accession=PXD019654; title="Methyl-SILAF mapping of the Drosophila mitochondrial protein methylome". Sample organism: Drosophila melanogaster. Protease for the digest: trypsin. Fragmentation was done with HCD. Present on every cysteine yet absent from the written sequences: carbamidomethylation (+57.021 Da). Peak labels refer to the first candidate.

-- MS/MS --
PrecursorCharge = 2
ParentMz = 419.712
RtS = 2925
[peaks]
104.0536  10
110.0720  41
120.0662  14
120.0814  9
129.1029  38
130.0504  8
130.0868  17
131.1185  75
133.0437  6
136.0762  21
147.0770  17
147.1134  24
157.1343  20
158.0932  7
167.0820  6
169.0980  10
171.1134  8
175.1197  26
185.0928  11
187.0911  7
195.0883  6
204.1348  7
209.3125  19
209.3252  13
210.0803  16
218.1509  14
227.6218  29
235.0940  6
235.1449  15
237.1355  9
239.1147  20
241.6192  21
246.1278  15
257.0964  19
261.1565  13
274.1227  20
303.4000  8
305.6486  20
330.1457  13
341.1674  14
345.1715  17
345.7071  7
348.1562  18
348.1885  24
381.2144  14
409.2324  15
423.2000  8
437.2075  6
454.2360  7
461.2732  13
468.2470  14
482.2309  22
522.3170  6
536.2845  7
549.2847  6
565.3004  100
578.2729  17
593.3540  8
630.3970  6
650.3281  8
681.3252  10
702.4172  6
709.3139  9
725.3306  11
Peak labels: y5 = 565.3004, y1-18 = 129.1029, y1 = 147.1134, Y immonium = 136.0762, b2 = 274.1227, internal PSY = 348.1562, y1-17 = 130.0868, a2 = 246.1278, y3 = 381.2144, y2 = 218.1509, y4 = 468.2470, internal PSY-18 = 330.1457, y6 = 725.3306, C(cam) immonium = 133.0437
Peptide call: LCPSYAK [near certain]
Modifications: only the fixed ones; Chemical formula: C37H59N9O11S; Matched intensity: 32%; Cleavages seen: 6 of 6; Measured neutral mass: 837.409 Da; Stretches of unproven order: none
Likely interfering peptide: RMGHAGAIISGGK, 3+, precursor 418.90. Ions: y2 = 204.1348, y3 = 261.1565, b3 = 345.1715, y4 = 348.1885, y5 = 461.2732, b4 = 482.2309, b7 = 681.3252, y8 = 702.4172